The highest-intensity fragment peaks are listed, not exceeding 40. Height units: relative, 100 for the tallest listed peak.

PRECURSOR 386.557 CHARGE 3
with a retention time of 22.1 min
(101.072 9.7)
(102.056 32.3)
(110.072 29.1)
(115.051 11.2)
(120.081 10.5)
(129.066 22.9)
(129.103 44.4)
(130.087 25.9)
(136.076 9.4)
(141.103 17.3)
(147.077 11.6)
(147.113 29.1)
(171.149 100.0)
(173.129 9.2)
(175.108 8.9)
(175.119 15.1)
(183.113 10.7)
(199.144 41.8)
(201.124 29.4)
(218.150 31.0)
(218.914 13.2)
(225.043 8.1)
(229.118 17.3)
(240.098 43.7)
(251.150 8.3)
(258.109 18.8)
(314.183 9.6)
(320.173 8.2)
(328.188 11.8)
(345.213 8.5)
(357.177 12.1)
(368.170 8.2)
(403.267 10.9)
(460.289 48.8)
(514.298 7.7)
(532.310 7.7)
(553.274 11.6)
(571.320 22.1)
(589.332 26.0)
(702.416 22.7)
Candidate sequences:
  VVEQLEK[GG]AK (secure, 99%)
Modified residues: a diglycine remnant of ubiquitin on K7 | Formula: C50H88N14O17 | Calculated mass: 1156.6452 Da | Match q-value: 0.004 | Protein's organism: Homo sapiens
Fragment ions:
(101.072 9.7) = Q immonium
(102.056 32.3) = E immonium
(110.072 29.1) = unassigned
(115.051 11.2) = unassigned
(120.081 10.5) = unassigned
(129.066 22.9) = unassigned
(129.103 44.4) = y1-H2O
(130.087 25.9) = y1-NH3
(136.076 9.4) = unassigned
(141.103 17.3) = unassigned
(147.077 11.6) = unassigned
(147.113 29.1) = y1
(171.149 100.0) = a2
(173.129 9.2) = unassigned
(175.108 8.9) = unassigned
(175.119 15.1) = unassigned
(183.113 10.7) = unassigned
(199.144 41.8) = b2
(201.124 29.4) = y2-NH3
(218.150 31.0) = y2
(218.914 13.2) = unassigned
(225.043 8.1) = unassigned
(229.118 17.3) = internal-VE
(240.098 43.7) = internal-EQ-H2O
(251.150 8.3) = unassigned
(258.109 18.8) = internal-EQ
(314.183 9.6) = internal-K[GG]A
(320.173 8.2) = unassigned
(328.188 11.8) = b3
(345.213 8.5) = unassigned
(357.177 12.1) = internal-VEQ
(368.170 8.2) = unassigned
(403.267 10.9) = unassigned
(460.289 48.8) = y3
(514.298 7.7) = unassigned
(532.310 7.7) = unassigned
(553.274 11.6) = unassigned
(571.320 22.1) = y4-H2O
(589.332 26.0) = y4
(702.416 22.7) = y5

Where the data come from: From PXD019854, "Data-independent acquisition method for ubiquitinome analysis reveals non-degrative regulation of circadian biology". Biological source: Homo sapiens. Conditions of this sample: strain: U2OS; material: cells; treatment: MG132 (proteasome inhibitor); dose: 10 µM; time: 4 h; medium: DMEM with 10% fetal bovine serum; extract: diGly (K-ε-GG) antibody enrichment; fraction: pool P1. Proteins were subjected to digestion with trypsin. Acquisition details: instrument Q Exactive, fragmentation HCD.